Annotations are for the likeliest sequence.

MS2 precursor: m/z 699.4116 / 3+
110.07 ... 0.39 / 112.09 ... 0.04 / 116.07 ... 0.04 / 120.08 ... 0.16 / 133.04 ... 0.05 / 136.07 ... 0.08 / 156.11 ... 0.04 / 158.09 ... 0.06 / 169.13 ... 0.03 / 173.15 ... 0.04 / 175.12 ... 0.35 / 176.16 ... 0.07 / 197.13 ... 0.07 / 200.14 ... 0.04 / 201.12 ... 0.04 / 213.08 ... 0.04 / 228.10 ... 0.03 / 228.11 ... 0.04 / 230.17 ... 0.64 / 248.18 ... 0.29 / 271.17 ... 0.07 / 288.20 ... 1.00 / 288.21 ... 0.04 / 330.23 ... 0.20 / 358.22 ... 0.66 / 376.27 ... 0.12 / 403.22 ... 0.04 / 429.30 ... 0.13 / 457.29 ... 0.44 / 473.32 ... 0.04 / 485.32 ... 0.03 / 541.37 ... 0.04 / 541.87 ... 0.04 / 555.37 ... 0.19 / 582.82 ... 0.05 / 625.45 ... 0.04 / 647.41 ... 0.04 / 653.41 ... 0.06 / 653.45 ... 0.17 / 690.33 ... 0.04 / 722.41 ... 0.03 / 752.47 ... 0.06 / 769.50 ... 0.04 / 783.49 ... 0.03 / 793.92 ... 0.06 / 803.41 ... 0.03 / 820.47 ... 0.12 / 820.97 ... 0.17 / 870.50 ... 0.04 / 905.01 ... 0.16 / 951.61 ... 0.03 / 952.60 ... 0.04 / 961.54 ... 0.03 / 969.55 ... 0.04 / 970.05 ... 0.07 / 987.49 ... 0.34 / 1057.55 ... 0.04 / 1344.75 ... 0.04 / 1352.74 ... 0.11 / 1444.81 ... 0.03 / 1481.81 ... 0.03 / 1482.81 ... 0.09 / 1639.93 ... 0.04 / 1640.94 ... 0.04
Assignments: 112.09 (imm. R-NH3) | 158.09 (y1-NH3+) | 169.13 (int VP-CO) | 175.12 (y1+) | 197.13 (int VP) | 201.12 (int SL) | 230.17 (whole tag) | 271.17 (y2-NH3+) | 288.20 (y2+) | 330.23 (a1+) | 358.22 (b1+) | 403.22 (y3+) | 429.30 (a2+) | 457.29 (b2+) | 555.37 (b6++) | 647.41 (b8++) | 653.41 (b4+) | 653.45 (int PVVK[+229.1629]) | 690.33 (y6+) | 722.41 (y11++) | 752.47 (b5+) | 803.41 (y7+) | 820.47 (y13++) | 820.97 (y13++ M+1) | 905.01 (b13++) | 987.49 (y9+) | 1344.75 (y10+) | 1639.93 (y13+) | 1640.94 (y13+ M+1)
Interpretation: [+229.1629]-QVPVVK[+229.1629]PSLGTEDLR
Confidence: 99%
Mods: a TMT 6/10/11-plex tag on the N-terminus and a TMT 6/10/11-plex tag on K6 | Formula: C88[13C]8H164N22[15N]2O27 | Monoisotopic mass: 2095.2407 Da | Precursor error: -13.2 ppm | Explained intensity: 69% | Cleavages seen: 10 of 14 | Protein: Dystonin (Dst, Q91ZU6) | Organism: Mus musculus | Order not fixed by the main ion series: P3-V4, P7-S8, G10-E12

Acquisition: The sample material stems from Mus musculus. The sample: run type: fraction series; material: striatum; mixed conditions: vehicle + L-dopa and sitagliptin + L-dopa; fraction: fraction 11. Proteins were digested with trypsin. Spectra from Orbitrap Exploris 240, fragmentation method HCD.